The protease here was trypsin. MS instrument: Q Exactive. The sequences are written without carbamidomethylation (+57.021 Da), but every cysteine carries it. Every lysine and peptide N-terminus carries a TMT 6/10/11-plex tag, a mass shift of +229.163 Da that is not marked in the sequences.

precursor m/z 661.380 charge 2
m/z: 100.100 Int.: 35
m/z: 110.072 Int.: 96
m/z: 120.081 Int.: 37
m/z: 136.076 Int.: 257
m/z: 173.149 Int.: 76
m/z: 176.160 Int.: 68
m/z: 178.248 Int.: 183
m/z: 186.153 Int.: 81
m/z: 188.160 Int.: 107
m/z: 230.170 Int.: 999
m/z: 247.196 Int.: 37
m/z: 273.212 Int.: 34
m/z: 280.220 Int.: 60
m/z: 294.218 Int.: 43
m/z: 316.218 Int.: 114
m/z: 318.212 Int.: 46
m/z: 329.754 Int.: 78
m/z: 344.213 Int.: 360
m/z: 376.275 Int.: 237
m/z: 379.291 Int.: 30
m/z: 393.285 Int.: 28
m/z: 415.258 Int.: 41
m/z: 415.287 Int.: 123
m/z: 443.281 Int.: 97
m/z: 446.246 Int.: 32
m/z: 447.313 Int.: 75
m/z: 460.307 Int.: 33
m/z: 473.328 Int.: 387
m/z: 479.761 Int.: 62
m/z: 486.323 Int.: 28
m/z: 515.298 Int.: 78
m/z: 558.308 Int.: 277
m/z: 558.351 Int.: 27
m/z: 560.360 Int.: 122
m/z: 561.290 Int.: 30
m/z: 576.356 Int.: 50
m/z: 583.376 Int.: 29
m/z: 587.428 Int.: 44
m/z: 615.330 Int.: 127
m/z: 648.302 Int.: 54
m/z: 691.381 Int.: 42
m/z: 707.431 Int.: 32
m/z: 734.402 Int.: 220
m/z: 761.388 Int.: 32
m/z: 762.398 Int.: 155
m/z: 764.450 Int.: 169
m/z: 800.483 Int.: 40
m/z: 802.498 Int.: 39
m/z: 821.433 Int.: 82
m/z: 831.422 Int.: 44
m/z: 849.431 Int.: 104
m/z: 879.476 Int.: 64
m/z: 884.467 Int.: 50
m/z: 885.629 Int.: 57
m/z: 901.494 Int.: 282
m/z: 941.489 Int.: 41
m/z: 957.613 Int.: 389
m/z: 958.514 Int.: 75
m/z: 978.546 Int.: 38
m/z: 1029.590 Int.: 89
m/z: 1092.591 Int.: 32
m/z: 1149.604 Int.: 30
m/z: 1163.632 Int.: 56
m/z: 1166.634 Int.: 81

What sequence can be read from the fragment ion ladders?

The precursor m/z of 661.380 at charge 2+ translates to a neutral mass of 1320.745 Da.

The y-ion series, read from the C-terminus, with a start of 19.018 (water plus a proton):
y1 376.275: +357.257 = K(+229.16)
y2 473.328: +97.053 = P
y3 560.360: +87.032 = S
y4 707.431: +147.071 = F
y5 764.450: +57.019 = G
y6 879.476: +115.026 = D
y7 978.546: +99.070 = V
Taking the last y ion from MH+ leaves 343.21 = N with the terminal +229.16

Stepping through the b ions from the N-terminus, beginning from a proton (1.007):
b1 344.213: +343.206 = N with the terminal +229.16
b2 443.281: +99.068 = V
b3 558.308: +115.027 = D
b4 615.330: +57.022 = G
b5 762.398: +147.068 = F
b6 849.431: +87.033 = S
MH+ less water exceeds the last b ion by 454.31, corresponding to a gap, perhaps K(+229.16) + P

This spectrum was matched to NVDGFSPK, which has a computed mass of 1320.744 Da.

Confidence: 99%
Explained peaks: 120.081: imm(F), 230.170: whole tag, 316.218: a1+, 344.213: b1+, 376.275: y1+, 415.287: a2+, 443.281: b2+, 473.328: y2+, 558.308: b3+, 560.360: y3+, 615.330: b4+, 707.431: y4+, 734.402: a5+, 762.398: b5+, 764.450: y5+, 821.433: a6+, 831.422: b6-H2O+, 849.431: b6+, 879.476: y6+, 978.546: y7+